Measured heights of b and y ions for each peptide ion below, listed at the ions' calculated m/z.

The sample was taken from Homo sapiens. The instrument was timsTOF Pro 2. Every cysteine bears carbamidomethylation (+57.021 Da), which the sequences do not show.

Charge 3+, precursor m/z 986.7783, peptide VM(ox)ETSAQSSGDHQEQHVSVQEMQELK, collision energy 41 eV
517.298=0.388 y4
564.233=0.408 b5
635.271=0.403 b6
763.329=0.265 b7
792.888=1.000 y13^2+
1004.508=0.582 y8
1091.540=0.230 y9
1292.091=0.332 y23^2+
1356.612=0.551 y24^2+

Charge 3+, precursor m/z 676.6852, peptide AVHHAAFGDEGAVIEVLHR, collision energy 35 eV
312.178=0.410 y2
425.262=0.097 y3
445.231=0.281 b4
453.714=0.372 b9^2+
516.268=0.604 b5
518.236=0.747 b10^2+
524.330=0.323 y4
546.747=0.955 b11^2+
582.265=0.132 b12^2+
587.305=0.285 b6
631.799=0.483 b13^2+
653.373=0.903 y5
734.373=0.299 b7
766.457=1.000 y6
791.395=0.188 b8
865.525=0.167 y7
906.422=0.267 b9
936.562=0.358 y8
993.584=0.347 y9
1035.464=0.417 b10
1092.486=0.184 b11
1122.627=0.326 y10
1163.523=0.253 b12
1262.591=0.410 b13

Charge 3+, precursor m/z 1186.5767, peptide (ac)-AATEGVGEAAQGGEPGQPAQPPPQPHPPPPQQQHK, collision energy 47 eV
415.182=0.465 b4
472.204=0.785 b5
571.272=0.479 b6
628.294=0.403 b7
757.336=0.368 b8
828.373=0.271 b9
855.447=0.514 y15^2+
899.411=0.153 b10
954.995=0.604 y17^2+
1003.521=1.000 y18^2+
1056.558=0.486 y9
1270.555=0.160 b14
1365.678=0.875 y26^2+

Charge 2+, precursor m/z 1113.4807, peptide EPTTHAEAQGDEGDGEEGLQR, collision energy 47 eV
303.178=0.974 y2
637.294=1.000 b6
788.390=0.436 y7
1266.523=0.699 b12
1438.572=0.442 b14
1589.667=0.628 y15